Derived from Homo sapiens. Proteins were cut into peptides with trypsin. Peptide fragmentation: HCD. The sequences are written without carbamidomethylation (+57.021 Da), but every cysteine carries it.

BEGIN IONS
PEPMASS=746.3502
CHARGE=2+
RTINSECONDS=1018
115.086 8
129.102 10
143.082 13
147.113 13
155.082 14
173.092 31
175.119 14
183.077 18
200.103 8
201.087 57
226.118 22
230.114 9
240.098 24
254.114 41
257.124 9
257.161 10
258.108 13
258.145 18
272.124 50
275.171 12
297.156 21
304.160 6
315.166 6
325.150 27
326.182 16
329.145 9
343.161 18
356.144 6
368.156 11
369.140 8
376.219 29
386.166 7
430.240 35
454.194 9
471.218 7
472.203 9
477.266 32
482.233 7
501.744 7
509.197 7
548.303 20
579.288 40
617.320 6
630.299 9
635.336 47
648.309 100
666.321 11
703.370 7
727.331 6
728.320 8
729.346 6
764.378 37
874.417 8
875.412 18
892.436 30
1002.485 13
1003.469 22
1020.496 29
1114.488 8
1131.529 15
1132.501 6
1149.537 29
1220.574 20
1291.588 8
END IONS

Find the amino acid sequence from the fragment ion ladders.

The 2+ precursor at m/z 746.3502 corresponds to a neutral mass of 1490.686 Da.

y ladder, starting at 19.018 for water plus a proton, read from the C-terminus:
y1 147.113: +128.095 = K
y2 275.171: +128.058 = Q
y3 376.219: +101.048 = T
y4 477.266: +101.047 = T
y5 548.303: +71.037 = A
y6 635.336: +87.033 = S
y7 764.378: +129.042 = E
y8 892.436: +128.058 = Q
y9 1020.496: +128.060 = Q
y10 1149.537: +129.041 = possibly E
y11 1220.574: +71.037 = A
From the last y ion to the whole peptide (MH+): 271.12 = perhaps D + R (order unknown)

b series, read from the N-terminus, beginning at a proton (1.007):
b2 201.087: +200.080 = perhaps A + E (order unknown)
b3 272.124: +71.037 = A
b4 343.161: +71.037 = A
b5 472.203: +129.042 = possibly E
b7 728.320: +256.117 = possibly Q + Q

These singly charged ions give only part of the sequence: <gap 200.080>AA<gap 129.042>QQESATTQK.

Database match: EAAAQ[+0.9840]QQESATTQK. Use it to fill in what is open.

200.080: EA, 200.080 by calculation
129.042: Q[+0.9840], 129.043 by calculation
Whole peptide: calculated 1490.685 Da, measured 1490.686.

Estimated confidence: 99%
Identified fragments: 147.11 (y1), 275.17 (y2), 376.22 (y3), 477.27 (y4), 548.30 (y5), 635.34 (y6), 764.38 (y7), 892.44 (y8), 1020.50 (y9), 1149.54 (y10), 1220.57 (y11), 201.09 (b2), 272.12 (b3), 343.16 (b4), 472.20 (b5), 728.32 (b7), 129.10 (y1-H2O), 257.16 (y2-H2O), 258.15 (y2-NH3), 617.32 (y6-H2O), 875.41 (y8-NH3), 1002.49 (y9-H2O), 1003.47 (y9-NH3), 501.74 (y9-H2O²⁺), 1131.53 (y10-H2O), 1132.50 (y10-NH3), 183.08 (b2-H2O), 254.11 (b3-H2O), 325.15 (b4-H2O), 454.19 (b5-H2O), 173.09 (a2), 315.17 (a4), 115.09 (AA-CO internal), 143.08 (AA internal), 230.11 (TQ internal), 257.12 (QQ internal), 258.11 (Q[+0.9840]Q internal), 329.15 (AQ[+0.9840]Q internal), 386.17 (Q[+0.9840]QQ internal)